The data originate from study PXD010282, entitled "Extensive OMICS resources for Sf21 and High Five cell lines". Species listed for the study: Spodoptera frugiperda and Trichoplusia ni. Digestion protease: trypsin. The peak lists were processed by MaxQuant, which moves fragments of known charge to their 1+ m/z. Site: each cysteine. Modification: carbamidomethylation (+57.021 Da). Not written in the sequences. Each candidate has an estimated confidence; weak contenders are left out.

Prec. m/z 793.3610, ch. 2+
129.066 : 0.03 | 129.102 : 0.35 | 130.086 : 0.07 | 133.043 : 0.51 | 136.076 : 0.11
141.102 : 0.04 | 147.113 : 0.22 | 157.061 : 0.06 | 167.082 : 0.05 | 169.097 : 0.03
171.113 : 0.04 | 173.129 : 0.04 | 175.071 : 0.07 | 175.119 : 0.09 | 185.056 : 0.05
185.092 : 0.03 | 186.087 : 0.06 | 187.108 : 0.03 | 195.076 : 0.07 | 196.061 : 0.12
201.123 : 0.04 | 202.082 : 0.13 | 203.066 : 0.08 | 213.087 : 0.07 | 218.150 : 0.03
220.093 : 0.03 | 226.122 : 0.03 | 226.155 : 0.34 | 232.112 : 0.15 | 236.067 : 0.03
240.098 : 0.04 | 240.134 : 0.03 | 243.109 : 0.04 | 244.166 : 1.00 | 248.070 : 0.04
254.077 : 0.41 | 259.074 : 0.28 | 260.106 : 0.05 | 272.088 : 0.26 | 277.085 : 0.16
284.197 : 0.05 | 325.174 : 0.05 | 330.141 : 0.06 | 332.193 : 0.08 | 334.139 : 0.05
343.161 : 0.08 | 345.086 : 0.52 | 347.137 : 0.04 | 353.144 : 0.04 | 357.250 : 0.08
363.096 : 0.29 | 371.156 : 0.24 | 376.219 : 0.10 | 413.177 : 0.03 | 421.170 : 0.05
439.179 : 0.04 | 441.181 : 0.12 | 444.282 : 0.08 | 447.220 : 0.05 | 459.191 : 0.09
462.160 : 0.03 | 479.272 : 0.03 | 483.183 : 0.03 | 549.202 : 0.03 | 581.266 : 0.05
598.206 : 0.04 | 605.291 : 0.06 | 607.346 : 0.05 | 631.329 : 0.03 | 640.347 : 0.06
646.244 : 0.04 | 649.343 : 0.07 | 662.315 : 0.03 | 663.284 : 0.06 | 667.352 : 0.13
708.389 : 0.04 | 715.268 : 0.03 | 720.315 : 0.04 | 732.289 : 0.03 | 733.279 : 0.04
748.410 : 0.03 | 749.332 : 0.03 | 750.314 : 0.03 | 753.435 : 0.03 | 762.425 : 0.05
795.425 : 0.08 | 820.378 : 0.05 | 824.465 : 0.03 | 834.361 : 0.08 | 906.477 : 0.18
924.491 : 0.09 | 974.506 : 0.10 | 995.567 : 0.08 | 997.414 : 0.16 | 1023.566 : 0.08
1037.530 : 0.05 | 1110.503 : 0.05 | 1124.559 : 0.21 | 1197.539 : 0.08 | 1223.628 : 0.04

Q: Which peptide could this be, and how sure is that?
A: DSCVSNQSTYSIPK, 99%

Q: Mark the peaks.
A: y2 (244.166) | b3-H2O (345.086) | immonium C(cam) (133.043) | y1-H2O (129.102) | y2-H2O (226.155) | b3 (363.096) | y1 (147.113) | y10 (1124.559) | immonium Y (136.076) | y4 (444.282) | y7 (795.425) | y3 (357.250) | b2 (203.066) | y1-NH3 (130.086) | a2 (175.071) | internal SNQ (330.141) | b2-H2O (185.056) | y5 (607.346) | y9 (1037.530) | y6 (708.389) | internal STYS (439.179) | y11 (1223.628) | internal SCV (347.137) | b4 (462.160) | b5 (549.202)

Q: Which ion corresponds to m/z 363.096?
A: Assignment for m/z 363.096: b3, i.e. the first 3 residues (DSC), charge 1+.

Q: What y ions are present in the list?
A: y1, y2, y3, y4, y5, y6, y7, y9, y10 and y11.